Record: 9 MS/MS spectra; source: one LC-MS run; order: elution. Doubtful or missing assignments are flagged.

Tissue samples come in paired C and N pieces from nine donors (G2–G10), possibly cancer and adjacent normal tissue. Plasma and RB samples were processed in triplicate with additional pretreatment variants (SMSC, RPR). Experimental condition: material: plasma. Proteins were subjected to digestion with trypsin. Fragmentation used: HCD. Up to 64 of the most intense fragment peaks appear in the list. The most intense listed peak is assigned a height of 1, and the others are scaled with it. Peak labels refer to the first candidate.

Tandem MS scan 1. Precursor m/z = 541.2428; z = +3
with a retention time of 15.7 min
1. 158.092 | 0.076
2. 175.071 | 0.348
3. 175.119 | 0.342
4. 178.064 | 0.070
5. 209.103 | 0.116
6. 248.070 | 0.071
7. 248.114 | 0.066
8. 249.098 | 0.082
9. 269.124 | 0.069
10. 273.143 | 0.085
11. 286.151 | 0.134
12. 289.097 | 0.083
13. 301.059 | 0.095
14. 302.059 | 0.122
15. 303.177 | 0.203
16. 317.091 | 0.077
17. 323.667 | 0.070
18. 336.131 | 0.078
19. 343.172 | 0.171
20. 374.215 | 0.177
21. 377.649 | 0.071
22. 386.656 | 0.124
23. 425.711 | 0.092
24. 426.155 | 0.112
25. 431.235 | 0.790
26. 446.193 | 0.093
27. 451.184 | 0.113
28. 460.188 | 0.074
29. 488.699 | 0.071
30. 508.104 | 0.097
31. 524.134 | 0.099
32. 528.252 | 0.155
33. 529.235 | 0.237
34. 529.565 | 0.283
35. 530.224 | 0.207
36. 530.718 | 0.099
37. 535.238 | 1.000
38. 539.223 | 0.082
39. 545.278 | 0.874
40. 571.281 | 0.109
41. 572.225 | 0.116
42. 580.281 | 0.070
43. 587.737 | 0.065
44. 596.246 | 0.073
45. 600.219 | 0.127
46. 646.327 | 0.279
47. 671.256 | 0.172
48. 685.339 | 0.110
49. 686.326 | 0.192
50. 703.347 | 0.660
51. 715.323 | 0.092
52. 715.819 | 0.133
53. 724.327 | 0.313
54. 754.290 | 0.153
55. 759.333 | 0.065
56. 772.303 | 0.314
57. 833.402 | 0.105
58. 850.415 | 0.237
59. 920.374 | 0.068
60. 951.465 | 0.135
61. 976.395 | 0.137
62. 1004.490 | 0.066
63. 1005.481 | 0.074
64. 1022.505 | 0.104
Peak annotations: 158.09 = y1-NH3, 175.07 = b2, 175.12 = y1, 209.10 = internal HA, 248.07 = internal SC[Carbamidomethyl], 273.14 = y5++, 286.15 = y2-NH3, 289.10 = internal C[Carbamidomethyl]Q, 303.18 = y2, 317.09 = b3-H2O, 323.67 = y6++, 336.13 = b6++, 343.17 = y7-H2O++, 374.22 = y3, 377.65 = b7-H2O++, 386.66 = b7++, 425.71 = y8++, 426.16 = internal C[Carbamidomethyl]QH, 431.24 = y4, 451.18 = b8-H2O++, 460.19 = b8++, 488.70 = b9++, 528.25 = y5-NH3, 535.24 = parent-H2O+++, 539.22 = b10++, 545.28 = y5, 571.28 = y11-H2O++, 572.23 = a5, 580.28 = y11++, 587.74 = b11-NH3++, 596.25 = b11++, 600.22 = b5, 646.33 = y6, 671.26 = b6, 685.34 = y7-H2O, 686.33 = y7-NH3, 703.35 = y7, 715.32 = y13-H2O++, 715.82 = y13-NH3++, 724.33 = y13++, 754.29 = b7-H2O, 759.33 = y14-NH3++, 772.30 = b7, 850.42 = y8, 951.47 = y9, 976.40 = b9, 1004.49 = y10-H2O, 1005.48 = y10-NH3, 1022.51 = y10
ID: SSC[Carbamidomethyl]QHATFGTNGAQR - 0.99
Chemical formula: C64H100N24O24S

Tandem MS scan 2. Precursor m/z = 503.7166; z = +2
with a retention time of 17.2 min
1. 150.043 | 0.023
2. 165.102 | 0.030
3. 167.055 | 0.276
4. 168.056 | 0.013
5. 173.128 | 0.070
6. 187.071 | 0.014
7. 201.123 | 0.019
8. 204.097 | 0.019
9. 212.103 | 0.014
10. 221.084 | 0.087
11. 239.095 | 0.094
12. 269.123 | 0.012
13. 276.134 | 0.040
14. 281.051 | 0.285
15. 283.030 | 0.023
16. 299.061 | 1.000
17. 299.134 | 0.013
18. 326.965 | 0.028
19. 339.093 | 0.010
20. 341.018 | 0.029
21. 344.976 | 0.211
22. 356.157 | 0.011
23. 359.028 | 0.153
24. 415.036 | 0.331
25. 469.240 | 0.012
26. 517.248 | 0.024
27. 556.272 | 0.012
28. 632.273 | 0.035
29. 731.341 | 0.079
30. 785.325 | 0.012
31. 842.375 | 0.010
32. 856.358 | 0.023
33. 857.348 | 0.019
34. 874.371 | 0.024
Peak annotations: 173.13 = a2, 187.07 = y2-NH3, 201.12 = b2, 204.10 = y2, 469.24 = b5, 556.27 = b6, 785.33 = b8-H2O, 856.36 = b9-H2O, 857.35 = b9-NH3, 874.37 = b9
ID: SLGPNSC[Carbamidomethyl]SAN - 0.90
Chemical formula: C38H63N13O17S

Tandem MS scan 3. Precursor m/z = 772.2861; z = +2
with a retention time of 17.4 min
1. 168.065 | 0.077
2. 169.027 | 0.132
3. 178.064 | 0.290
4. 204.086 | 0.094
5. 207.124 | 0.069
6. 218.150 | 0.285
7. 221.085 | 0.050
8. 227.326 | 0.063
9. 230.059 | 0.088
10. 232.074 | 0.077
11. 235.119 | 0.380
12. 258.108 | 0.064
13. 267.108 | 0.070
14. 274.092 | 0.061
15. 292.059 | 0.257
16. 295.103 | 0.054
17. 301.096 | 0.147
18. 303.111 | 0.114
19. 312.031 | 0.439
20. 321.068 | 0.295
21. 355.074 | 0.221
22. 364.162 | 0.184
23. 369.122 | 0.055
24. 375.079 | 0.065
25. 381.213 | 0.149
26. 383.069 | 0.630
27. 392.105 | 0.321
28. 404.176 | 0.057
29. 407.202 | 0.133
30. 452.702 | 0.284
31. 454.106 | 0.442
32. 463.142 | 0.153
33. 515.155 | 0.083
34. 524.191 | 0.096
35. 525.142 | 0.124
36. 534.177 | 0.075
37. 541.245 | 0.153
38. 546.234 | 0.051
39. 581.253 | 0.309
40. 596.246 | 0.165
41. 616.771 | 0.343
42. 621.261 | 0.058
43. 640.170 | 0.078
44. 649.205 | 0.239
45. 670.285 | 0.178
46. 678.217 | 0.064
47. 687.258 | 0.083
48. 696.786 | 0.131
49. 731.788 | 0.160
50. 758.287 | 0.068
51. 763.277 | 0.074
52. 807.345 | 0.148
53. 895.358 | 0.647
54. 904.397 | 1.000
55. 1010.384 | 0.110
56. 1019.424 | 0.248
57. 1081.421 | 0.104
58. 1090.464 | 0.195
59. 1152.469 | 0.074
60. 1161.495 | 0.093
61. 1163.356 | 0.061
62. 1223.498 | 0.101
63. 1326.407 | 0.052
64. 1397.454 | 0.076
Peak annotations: 207.12 = internal PH-CO, 218.15 = y2, 235.12 = internal PH, 258.11 = internal AAD, 267.11 = internal HE, 312.03 = b2, 355.07 = a3, 364.16 = internal PHE, 381.21 = y3, 383.07 = b3, 404.18 = y6++, 452.70 = y7++, 454.11 = b4, 524.19 = internal PHEC[Carbamidomethyl], 525.14 = b5, 541.25 = y4, 581.25 = y10++, 616.77 = y11++, 640.17 = b6, 670.29 = y5, 687.26 = internal PHEC[Carbamidomethyl]Y, 758.29 = internal PHEC[Carbamidomethyl]YA, 763.28 = parent-H2O++, 807.35 = y6, 904.40 = y7, 1019.42 = y8, 1090.46 = y9, 1161.50 = y10, 1163.36 = b10, 1326.41 = b11, 1397.45 = b12
ID: C[Carbamidomethyl]C[Trioxidation]AAADPHEC[Carbamidomethyl]YAK - 0.90
Chemical formula: C60H90N18O24S3

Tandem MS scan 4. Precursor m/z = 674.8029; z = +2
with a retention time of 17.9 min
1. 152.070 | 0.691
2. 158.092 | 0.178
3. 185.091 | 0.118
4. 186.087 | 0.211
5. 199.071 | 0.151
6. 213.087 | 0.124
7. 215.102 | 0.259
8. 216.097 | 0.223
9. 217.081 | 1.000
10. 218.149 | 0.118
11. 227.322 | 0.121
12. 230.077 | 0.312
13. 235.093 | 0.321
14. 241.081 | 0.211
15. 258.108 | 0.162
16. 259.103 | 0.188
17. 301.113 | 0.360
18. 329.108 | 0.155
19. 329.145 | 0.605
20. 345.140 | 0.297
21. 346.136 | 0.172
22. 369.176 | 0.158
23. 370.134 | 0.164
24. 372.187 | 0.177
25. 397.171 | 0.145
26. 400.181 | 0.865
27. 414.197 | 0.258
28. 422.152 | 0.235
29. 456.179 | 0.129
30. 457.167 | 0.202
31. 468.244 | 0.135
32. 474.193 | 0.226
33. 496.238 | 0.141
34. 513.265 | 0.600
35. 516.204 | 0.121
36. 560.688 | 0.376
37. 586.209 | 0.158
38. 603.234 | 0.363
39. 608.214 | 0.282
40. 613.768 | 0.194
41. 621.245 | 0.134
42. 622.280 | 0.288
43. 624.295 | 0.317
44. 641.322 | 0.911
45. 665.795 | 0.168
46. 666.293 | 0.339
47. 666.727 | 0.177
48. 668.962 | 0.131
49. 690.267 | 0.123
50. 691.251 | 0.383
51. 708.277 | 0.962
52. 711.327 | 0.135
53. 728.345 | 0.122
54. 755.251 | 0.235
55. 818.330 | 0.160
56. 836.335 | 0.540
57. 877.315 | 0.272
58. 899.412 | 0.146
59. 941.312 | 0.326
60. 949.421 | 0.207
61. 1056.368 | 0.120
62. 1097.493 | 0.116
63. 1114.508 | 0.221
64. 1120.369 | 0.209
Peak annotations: 158.09 = internal NA-CO, 186.09 = internal NA, 215.10 = b2, 216.10 = internal QS, 217.08 = y2-H2O, 230.08 = internal DN, 235.09 = y2, 258.11 = internal QE, 259.10 = internal SGN, 301.11 = internal DNA, 329.15 = b3, 345.14 = y3-H2O, 346.14 = internal SGNS, 372.19 = a4, 400.18 = b4, 414.20 = internal DNAL, 496.24 = b5-NH3, 513.27 = b5, 603.23 = y6-H2O, 621.25 = y6, 624.30 = b6-NH3, 641.32 = b6, 665.80 = parent-H2O++, 666.29 = parent-NH3++, 690.27 = y7-H2O, 691.25 = y7-NH3, 708.28 = y7, 711.33 = b7-NH3, 818.33 = y8-H2O, 836.34 = y8, 899.41 = b9, 949.42 = y9, 1114.51 = b11
ID: VDNALQSGNSQES - 0.99
Chemical formula: C52H85N17O25

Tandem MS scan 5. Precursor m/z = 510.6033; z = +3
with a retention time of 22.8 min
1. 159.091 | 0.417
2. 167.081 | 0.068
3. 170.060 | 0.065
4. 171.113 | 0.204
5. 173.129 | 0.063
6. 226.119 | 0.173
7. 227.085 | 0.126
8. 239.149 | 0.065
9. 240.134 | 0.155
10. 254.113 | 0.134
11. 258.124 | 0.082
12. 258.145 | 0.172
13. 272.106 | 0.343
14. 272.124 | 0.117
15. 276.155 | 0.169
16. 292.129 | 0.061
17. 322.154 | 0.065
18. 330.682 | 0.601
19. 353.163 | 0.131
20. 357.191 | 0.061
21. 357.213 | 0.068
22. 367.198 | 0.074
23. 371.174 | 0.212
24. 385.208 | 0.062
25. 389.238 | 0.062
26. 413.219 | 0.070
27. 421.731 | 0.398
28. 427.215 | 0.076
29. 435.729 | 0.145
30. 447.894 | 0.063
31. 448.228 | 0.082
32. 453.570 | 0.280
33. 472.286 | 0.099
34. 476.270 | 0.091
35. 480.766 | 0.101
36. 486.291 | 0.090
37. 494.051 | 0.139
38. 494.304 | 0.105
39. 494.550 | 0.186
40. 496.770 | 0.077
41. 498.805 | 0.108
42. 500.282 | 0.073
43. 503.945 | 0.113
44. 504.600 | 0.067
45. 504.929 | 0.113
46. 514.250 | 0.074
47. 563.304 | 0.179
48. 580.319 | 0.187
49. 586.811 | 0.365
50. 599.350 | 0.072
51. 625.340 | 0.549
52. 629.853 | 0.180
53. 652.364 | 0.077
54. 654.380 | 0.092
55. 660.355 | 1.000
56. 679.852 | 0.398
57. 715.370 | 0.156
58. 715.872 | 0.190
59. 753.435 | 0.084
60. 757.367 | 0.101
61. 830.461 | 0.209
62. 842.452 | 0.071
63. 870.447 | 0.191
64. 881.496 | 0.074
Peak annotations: 171.11 = internal GL, 254.11 = internal PSS-H2O, 258.15 = y2-H2O, 272.11 = b2, 272.12 = internal PSS, 276.16 = y2, 330.68 = y6++, 353.16 = b3-H2O, 371.17 = b3, 385.21 = internal LPSS, 389.24 = y3, 427.22 = b8-NH3++, 435.73 = b8++, 476.27 = y4, 504.60 = parent-H2O+++, 504.93 = parent-NH3+++, 514.25 = internal PSSIE, 563.30 = y5, 580.32 = y11++, 629.85 = y12++, 660.36 = y6, 757.37 = b7, 830.46 = y8, 842.45 = a8, 870.45 = b8
ID: C[Pyro-carbamidomethyl]KVSNKGLPSSIEK - 0.75

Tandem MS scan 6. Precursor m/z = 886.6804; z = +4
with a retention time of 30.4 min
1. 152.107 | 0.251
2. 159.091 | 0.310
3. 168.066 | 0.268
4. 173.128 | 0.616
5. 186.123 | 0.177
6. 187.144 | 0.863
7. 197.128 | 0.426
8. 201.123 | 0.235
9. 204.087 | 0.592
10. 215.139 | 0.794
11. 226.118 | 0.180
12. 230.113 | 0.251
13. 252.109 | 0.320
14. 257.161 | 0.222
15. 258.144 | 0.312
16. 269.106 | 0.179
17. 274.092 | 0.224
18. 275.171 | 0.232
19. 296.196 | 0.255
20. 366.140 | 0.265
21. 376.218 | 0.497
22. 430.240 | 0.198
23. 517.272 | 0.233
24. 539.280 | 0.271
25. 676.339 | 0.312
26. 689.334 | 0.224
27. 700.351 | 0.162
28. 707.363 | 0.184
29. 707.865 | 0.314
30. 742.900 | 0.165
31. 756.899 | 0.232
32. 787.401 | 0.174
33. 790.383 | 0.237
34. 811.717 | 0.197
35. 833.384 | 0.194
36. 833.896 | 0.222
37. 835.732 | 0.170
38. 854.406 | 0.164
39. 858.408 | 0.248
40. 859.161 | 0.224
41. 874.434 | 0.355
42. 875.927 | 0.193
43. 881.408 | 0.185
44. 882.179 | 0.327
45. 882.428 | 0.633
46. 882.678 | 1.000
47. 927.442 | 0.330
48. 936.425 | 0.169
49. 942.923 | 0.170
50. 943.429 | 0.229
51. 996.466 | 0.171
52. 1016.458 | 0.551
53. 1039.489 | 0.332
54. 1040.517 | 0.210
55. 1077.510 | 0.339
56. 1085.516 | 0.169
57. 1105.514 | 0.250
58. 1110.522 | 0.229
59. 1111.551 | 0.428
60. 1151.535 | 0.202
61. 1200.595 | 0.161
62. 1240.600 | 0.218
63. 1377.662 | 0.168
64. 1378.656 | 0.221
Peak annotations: 159.09 = Imm-W, 173.13 = internal TV-CO, 187.14 = a2, 197.13 = b2-H2O, 201.12 = internal TV, 215.14 = b2, 226.12 = y5+++, 230.11 = internal TQ, 252.11 = internal HN, 257.16 = y2-H2O, 258.14 = y2-NH3, 269.11 = internal MH, 275.17 = y2, 296.20 = b3-H2O, 376.22 = y3, 539.28 = y4, 676.34 = y5, 689.33 = y11++, 707.36 = b12++, 707.87 = b12++ 13C, 756.90 = b13++, 790.38 = y6, 811.72 = b21+++, 858.41 = y29++++, 882.18 = parent-H2O++++, 882.43 = parent-NH3++++, 882.68 = parent-NH3++++ 13C, 927.44 = y7, 942.92 = y16++, 943.43 = y16++ 13C, 996.47 = y25+++, 1016.46 = y17++, 1040.52 = y8, 1077.51 = y27+++, 1110.52 = y28+++, 1111.55 = y9, 1151.54 = y20++, 1240.60 = y10, 1377.66 = y11, 1378.66 = y11 13C
ID: LTVDKSRWQQGNVFSCSVMHEALHNHYTQK - 0.99
Chemical formula: C154H235N47O46S2

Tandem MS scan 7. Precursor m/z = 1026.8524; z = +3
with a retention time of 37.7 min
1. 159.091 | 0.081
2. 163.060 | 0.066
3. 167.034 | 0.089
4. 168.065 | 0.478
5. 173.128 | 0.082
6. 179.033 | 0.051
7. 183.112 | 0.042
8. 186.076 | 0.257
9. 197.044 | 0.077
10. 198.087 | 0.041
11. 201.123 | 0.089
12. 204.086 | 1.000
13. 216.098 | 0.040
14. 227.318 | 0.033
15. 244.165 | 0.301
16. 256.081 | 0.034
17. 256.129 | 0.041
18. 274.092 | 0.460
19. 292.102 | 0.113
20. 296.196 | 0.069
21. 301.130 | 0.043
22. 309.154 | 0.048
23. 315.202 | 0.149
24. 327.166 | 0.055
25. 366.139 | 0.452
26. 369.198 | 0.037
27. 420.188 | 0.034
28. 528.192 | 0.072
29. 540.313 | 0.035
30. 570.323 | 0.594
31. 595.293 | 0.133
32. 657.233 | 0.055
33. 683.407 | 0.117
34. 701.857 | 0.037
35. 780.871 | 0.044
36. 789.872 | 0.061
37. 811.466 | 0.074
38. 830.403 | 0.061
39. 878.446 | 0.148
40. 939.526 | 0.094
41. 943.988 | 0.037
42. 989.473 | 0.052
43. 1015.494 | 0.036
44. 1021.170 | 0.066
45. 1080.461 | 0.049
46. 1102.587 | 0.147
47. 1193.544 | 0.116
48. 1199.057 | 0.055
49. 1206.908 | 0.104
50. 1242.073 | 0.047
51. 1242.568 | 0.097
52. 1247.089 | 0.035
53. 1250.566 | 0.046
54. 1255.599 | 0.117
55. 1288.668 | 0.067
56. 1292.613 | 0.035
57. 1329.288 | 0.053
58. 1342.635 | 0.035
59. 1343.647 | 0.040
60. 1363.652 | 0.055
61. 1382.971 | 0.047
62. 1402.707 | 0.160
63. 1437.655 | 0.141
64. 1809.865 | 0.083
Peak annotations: 159.09 = Imm-W, 173.13 = a2, 183.11 = b2-H2O, 201.12 = b2, 244.17 = y2, 296.20 = b3-H2O, 315.20 = y3, 1080.46 = b11, 1193.54 = b12, 1250.57 = b13
ID: VTISC[Carbamidomethyl]SGSSSNIGNNAVNWYQQLPGKAPK with an M+1 precursor - 0.50

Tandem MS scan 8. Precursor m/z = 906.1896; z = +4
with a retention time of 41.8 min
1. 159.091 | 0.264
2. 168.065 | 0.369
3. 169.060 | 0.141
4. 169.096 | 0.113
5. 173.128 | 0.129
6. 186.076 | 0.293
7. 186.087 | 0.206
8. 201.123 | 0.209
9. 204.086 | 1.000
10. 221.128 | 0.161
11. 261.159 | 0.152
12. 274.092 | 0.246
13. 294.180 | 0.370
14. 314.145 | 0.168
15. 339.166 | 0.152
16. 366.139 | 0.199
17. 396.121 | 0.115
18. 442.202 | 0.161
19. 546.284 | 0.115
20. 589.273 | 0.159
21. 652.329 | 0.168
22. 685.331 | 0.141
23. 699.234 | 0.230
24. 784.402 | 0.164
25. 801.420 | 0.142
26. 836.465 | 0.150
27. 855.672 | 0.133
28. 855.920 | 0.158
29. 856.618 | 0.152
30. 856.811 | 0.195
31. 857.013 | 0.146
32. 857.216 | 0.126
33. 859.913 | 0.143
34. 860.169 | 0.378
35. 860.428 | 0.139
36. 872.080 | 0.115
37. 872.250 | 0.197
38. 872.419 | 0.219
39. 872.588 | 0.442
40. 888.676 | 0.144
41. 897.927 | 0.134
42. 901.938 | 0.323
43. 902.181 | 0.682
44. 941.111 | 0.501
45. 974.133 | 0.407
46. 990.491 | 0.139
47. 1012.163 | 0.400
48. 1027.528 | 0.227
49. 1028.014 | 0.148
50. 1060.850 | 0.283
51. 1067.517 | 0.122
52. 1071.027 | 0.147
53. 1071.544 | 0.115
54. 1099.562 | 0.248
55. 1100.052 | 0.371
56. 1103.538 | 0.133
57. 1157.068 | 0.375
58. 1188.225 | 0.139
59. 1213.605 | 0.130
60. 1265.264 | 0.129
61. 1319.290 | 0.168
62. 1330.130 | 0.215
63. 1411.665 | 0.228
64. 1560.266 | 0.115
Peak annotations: 159.09 = Imm-W, 169.06 = b2-NH3, 186.09 = b2, 294.18 = y2, 314.15 = b3, 396.12 = internal YCE, 442.20 = b4, 589.27 = b5, 652.33 = y6, 685.33 = b6-NH3, 784.40 = b7-NH3, 801.42 = b7, 859.91 = y30++++, 860.17 = y30++++ 13C, 860.43 = y30++++ 13C2, 901.94 = parent-NH3++++, 902.18 = parent-NH3++++ 13C, 941.11 = y25+++, 974.13 = y26+++, 990.49 = y17-NH3++, 1027.53 = y18++, 1060.85 = y28+++, 1099.56 = y20++, 1103.54 = y29+++, 1157.07 = y21++, 1213.61 = y22++
ID: ANQQFLVYCEIDGSGNGWTVFQKRLDGSVDFK - 0.90
Chemical formula: C162H241N43O50S

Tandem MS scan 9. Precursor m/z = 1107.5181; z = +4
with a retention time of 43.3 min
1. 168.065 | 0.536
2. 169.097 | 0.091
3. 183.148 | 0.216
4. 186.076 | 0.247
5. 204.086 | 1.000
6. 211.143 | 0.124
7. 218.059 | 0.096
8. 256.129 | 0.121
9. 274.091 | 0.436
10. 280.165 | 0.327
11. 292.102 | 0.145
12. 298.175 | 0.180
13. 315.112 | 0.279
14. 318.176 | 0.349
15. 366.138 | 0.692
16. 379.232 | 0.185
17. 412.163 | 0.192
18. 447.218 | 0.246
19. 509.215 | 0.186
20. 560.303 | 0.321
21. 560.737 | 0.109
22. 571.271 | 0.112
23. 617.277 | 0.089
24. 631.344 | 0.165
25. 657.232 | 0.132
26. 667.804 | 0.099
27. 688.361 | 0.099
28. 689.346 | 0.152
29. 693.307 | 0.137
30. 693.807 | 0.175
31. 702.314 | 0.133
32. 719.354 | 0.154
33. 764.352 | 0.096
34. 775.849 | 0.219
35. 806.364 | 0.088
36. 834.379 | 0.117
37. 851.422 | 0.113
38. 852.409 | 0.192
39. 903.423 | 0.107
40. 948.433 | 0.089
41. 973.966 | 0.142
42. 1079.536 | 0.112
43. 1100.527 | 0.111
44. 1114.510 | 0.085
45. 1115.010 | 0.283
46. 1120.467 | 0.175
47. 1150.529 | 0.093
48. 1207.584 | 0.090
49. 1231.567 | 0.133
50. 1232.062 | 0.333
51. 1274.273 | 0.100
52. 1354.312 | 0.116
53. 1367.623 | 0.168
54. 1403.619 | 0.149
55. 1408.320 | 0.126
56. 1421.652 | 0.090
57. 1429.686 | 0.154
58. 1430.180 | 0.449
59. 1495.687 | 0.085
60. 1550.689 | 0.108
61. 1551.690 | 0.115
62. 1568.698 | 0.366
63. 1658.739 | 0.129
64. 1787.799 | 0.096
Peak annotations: 169.10 = internal AP, 183.15 = internal PI-CO, 211.14 = internal PI, 218.06 = b2, 256.13 = internal PAS, 280.17 = internal PLS-H2O, 298.18 = internal PLS, 315.11 = b3, 318.18 = y3, 412.16 = b4, 447.22 = y4, 509.22 = b5, 560.30 = y5, 571.27 = internal PASSVE, 631.34 = internal PLSVYA, 688.36 = y6, 719.35 = b7, 834.38 = b8, 851.42 = y7, 948.43 = b9, 1079.54 = y9, 1115.01 = y19++, 1120.47 = b11, 1150.53 = y20++, 1207.58 = y10, 1232.06 = y21++, 1367.62 = y11, 1403.62 = b14-H2O, 1421.65 = b14, 1430.18 = y25++, 1495.69 = y12, 1550.69 = b15-H2O, 1551.69 = b15-NH3, 1568.70 = b15, 1658.74 = y13, 1787.80 = y14
ID: C[Carbamidomethyl]GPPPPIDNGDITSFPLSVYAPASSVEYQC[Carbamidomethyl]QN[Deamidated]LYQLEGNK - 0.65; else C[Carbamidomethyl]GPPPPIDNGDITSFPLSVYAPASSVEYQC[Carbamidomethyl]QNLYQ[Deamidated]LEGNK - 0.30
The site of the modification is ambiguous.